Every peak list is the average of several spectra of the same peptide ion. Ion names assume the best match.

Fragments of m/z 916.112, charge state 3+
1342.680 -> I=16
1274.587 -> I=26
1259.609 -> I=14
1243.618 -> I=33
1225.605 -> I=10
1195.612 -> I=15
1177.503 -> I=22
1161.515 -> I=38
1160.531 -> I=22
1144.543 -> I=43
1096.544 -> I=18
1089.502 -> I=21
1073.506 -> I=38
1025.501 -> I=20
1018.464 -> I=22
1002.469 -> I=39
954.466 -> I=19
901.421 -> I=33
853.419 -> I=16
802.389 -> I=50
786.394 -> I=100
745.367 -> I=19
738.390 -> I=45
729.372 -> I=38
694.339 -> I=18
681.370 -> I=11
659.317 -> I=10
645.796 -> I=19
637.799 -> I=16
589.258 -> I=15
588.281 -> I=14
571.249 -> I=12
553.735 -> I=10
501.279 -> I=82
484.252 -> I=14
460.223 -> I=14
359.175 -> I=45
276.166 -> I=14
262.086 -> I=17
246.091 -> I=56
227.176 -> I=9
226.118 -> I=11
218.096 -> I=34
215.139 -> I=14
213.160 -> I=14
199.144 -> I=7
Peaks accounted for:
- y2, 276.166
- y4, 501.279
- y6, 729.372
- y7, 786.394
- y8, 901.421
- y9, 1002.469
- y10, 1073.506
- y11, 1144.543
- y12, 1243.618
- y13, 1342.680
- y4-NH3, 484.252
- y12-H2O, 1225.605
- VV internal, 199.144
- LV internal, 213.160
- IT internal, 215.139
- PQ internal, 226.118
- IL internal, 227.176
Peptide: N(+0.98)MITGAAQM(+15.99)DGAILVVAATDGPMPQTR 85%
Mods: deamidation on N1 and oxidation on M9 | Matched intensity: 44% | Backbone bonds with an ion: 10 of 26 | Order taken from the database: N1-L14, P22-M23, P24-Q25, T26-R27

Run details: Sample organism: Escherichia coli. These are HCD spectra.